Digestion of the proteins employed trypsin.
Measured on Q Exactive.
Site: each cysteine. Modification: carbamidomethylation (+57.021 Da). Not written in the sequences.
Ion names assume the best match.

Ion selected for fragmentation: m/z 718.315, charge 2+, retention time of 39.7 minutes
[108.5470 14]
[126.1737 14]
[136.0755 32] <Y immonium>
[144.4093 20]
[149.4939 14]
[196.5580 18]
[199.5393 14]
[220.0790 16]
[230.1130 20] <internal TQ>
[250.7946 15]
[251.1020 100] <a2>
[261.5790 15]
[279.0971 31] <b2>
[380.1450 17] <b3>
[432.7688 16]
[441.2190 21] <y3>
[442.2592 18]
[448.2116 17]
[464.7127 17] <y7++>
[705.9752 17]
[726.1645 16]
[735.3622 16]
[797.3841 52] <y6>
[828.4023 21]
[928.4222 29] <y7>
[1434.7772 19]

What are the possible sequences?
* DYTQMNELHER (firm, 99%)

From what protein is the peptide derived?
Glutathione peroxidase 1-like (GPX1, A0ACD6B6X8), residues 42 to 52 (other genes whose proteins hold it: 1).